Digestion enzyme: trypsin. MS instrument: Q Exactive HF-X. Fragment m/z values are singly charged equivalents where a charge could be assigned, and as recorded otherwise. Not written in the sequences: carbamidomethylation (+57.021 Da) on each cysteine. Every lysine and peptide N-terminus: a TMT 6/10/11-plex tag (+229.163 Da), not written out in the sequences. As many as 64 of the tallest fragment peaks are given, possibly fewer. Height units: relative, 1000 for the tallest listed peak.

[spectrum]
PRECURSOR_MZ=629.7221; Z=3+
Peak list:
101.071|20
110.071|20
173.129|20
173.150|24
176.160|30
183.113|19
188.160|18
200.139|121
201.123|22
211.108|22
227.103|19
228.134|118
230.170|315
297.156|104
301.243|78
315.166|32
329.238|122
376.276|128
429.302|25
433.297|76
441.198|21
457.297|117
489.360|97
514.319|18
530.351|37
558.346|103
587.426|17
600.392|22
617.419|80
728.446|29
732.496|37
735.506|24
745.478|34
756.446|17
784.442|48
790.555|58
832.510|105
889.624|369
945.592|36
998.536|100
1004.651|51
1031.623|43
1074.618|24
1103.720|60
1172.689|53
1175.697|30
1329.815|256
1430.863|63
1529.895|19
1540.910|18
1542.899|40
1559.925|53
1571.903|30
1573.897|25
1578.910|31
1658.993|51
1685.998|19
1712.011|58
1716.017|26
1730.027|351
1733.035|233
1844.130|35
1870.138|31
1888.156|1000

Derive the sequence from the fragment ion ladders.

A neutral mass of 1886.144 Da follows from the precursor at m/z 629.7221 with charge 3+.

y ions, from the C-terminus, starting at water plus a proton (19.018):
y1 376.276: +357.258 = K(+229.16)
y2 433.297: +57.021 = G
y3 790.555: +357.258 = K(+229.16)
y4 889.624: +99.069 = V
y5 1004.651: +115.027 = D
y6 1103.720: +99.069 = V
y8 1329.815: +226.095 = perhaps E + P (order unknown)
y9 1430.863: +101.048 = T
What is left from the last y ion to MH+: 456.29 = perhaps A + R, or L/I + N, or Q + V, after taking off the terminal +229.16 (order unknown)

b ladder, starting at 1.007 for a proton, read from the N-terminus:
b1 329.238: +328.231 = V with the terminal +229.16
b2 457.297: +128.059 = Q
b3 558.346: +101.049 = T
b5 784.442: +226.096 = perhaps E + P (order unknown)
b7 998.536: +214.094 = perhaps D + V (order unknown)

These singly charged ions give only part of the sequence: VQT{226.096}VDVKGK.

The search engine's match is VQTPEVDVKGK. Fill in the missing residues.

226.096: PE, 226.095 by calculation
Whole peptide: calculated 1886.145 Da, measured 1886.144.

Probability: 99%
Ion assignments: 101.071 (immonium Q) | 230.170 (cleaved tag) | 301.243 (a1) | 329.238 (b1) | 376.276 (y1) | 429.302 (a2) | 433.297 (y2) | 441.198 (int(PEVD)) | 457.297 (b2) | 530.351 (a3) | 558.346 (b3) | 756.446 (b10 2+) | 784.442 (b5) | 790.555 (y3) | 889.624 (y4) | 998.536 (b7) | 1004.651 (y5) | 1103.720 (y6) | 1329.815 (y8) | 1430.863 (y9) | 1540.910 (y10-H2O)